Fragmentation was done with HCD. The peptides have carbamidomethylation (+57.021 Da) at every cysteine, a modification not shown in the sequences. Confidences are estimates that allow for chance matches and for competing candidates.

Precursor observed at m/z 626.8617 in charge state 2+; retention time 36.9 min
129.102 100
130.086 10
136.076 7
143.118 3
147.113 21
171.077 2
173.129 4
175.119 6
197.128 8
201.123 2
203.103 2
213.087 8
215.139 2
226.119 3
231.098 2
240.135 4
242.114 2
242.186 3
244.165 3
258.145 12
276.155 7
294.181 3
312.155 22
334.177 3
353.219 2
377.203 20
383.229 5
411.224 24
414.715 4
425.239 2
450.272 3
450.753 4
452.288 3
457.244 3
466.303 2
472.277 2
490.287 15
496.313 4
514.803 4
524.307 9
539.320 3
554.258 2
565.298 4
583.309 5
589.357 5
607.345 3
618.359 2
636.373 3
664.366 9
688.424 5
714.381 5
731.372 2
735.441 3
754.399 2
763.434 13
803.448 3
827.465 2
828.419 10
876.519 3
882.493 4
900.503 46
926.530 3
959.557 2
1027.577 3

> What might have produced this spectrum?
(-17.03)-QLKPDVVITEK
How sure: very high, 99%
Alternative assignments: none

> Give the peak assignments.
y1-H2O (129.10) | y8 (900.50) | PDVV internal (411.22) | PDV internal (312.16) | y1 (147.11) | y3 (377.20) | y4 (490.29) | b7 (763.43) | y2-H2O (258.15) | y1-NH3 (130.09) | b6 (664.37) | PDVVI internal (524.31) | a2 (197.13) | PD internal (213.09) | y2 (276.16) | y6 (688.42) | y5 (589.36) | y9^2 (514.80) | y8^2 (450.75) | b5 (565.30) | y8-H2O (882.49) | b8 (876.52) | y7 (803.45) | b4 (450.27) | LK internal (242.19) | a6 (636.37) | a7 (735.44) | y4-H2O (472.28) | IT internal (215.14) | TE internal (231.10) | b3 (353.22) | TE-CO internal (203.10) | b9-H2O (959.56)

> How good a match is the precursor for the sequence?
The computed m/z is 626.8610; the error is therefore +1.1 ppm.